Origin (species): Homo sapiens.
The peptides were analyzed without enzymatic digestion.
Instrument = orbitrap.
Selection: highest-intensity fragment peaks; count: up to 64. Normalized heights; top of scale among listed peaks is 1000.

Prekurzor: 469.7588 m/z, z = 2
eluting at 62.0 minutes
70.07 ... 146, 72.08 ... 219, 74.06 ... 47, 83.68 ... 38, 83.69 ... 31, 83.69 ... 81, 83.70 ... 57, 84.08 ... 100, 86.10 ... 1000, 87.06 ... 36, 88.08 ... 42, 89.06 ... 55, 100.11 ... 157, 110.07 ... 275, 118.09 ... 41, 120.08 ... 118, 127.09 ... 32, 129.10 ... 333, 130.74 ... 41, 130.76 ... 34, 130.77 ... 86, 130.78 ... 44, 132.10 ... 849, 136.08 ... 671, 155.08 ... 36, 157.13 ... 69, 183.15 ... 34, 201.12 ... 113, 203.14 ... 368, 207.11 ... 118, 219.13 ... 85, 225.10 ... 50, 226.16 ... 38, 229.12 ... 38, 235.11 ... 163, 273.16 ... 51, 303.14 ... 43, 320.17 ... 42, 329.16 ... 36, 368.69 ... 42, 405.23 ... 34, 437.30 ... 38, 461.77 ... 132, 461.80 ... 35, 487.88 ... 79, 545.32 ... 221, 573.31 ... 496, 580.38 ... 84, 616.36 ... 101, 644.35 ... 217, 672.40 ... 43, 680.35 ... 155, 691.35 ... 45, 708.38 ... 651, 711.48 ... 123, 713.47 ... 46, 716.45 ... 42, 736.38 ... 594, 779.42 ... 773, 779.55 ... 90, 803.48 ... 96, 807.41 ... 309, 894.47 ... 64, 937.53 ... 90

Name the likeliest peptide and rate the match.
YRGPVYAL (highly likely)

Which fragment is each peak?
132.10  y1
203.14  y2
320.17  b2
573.31  b5
736.38  b6
368.69  b6(2+)
807.41  b7
303.14  b2-NH3
545.32  a5
708.38  a6
779.42  a7
127.09  int GP-CO
155.08  int GP
207.11  int YA-CO
235.11  int YA
70.07  immonium P
72.08  immonium V
86.10  immonium L/I
136.08  immonium Y

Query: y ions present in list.
y1 and y2.

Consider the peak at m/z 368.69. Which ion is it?
m/z 368.69 is labelled b6(2+), which refers to the first 6 residues (YRGPVY), charge 2+.

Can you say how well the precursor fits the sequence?
The calculated m/z equals 469.7584; accordingly, the error equals +1.0 ppm.

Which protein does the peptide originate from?
Netrin receptor UNC5C (UNC5C, O95185), residues 449 to 456; it is shared, with other genes numbering 1.